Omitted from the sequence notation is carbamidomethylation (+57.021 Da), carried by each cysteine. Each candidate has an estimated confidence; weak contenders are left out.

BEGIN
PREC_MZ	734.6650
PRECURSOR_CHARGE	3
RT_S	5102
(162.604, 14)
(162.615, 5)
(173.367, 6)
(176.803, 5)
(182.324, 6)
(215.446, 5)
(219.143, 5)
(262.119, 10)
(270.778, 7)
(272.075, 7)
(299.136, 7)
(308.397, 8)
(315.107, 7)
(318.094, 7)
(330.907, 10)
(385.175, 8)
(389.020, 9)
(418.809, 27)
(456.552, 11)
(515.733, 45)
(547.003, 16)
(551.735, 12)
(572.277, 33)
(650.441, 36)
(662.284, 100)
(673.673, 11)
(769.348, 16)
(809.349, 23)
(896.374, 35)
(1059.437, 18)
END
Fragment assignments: 662.284 (y5), 809.349 (y6), 896.374 (y7), 1059.437 (y8), 318.094 (b3), 769.348 (b7), 385.175 (b7++), 515.733 (b9++), 572.277 (b10++), 262.119 (FN internal)
Sequence: DSDKSVHFNLYSFPECEK, probability 0.90
Modified residues: only the fixed ones; Chemical formula: C97H140N24O33S; Monoisotopic mass: 2200.9735 Da; Mass error: -0.2 ppm; Explained intensity: 58%; Backbone bonds with an ion: 7 of 17; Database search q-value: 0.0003; Residues whose order the peaks leave open: D1-D3, K4-H7, F8-N9, P14-K18

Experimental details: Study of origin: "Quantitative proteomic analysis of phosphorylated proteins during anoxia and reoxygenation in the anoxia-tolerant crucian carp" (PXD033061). Species of origin: Carassius carassius. The sample: material: brain; extract: phosphopeptides (TiO2 enrichment). Protein cleavage by trypsin. The mass spectrometer used for acquisition was Q Exactive.